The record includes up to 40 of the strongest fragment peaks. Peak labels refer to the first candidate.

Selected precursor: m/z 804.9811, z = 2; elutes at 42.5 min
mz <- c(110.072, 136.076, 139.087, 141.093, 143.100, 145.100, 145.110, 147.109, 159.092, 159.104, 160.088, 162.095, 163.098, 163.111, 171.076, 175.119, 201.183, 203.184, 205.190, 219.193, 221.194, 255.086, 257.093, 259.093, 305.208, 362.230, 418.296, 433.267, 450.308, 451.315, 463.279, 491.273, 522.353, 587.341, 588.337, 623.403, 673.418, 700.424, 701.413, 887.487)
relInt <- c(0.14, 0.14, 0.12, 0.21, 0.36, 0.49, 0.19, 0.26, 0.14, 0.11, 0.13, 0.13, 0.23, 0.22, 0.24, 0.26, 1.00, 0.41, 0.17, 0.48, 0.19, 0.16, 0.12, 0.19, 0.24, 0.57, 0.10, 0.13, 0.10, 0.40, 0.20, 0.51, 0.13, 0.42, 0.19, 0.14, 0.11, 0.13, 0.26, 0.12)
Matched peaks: [(159.092, "imm(W)"), (305.208, "whole tag"), (362.230, "b1"), (451.315, "y1"), (463.279, "a2"), (491.273, "b2"), (522.353, "y2"), (588.337, "b3"), (623.403, "y3"), (673.418, "a4"), (701.413, "b4"), (887.487, "b5")]
Likeliest peptide: (itraq8)-GEPIWVTAK(itraq8) (prob. 99%)
Error: -1.2 ppm; Explained intensity: 31%; From protein: Ectonucleotide pyrophosphatase/phosphodiesterase family member 1 (ENPP1, P22413); Position in protein: 303-311; Protein's organism: Homo sapiens; Neutral mass: 1607.948 Da; Order taken from the database: none

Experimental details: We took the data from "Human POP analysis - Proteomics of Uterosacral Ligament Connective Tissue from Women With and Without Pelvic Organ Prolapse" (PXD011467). organism=Homo sapiens. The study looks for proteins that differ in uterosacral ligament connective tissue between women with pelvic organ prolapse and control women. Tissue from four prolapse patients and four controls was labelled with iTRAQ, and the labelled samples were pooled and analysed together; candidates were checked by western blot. The proteins underwent trypsin digestion. Note that the instrument was Q Exactive.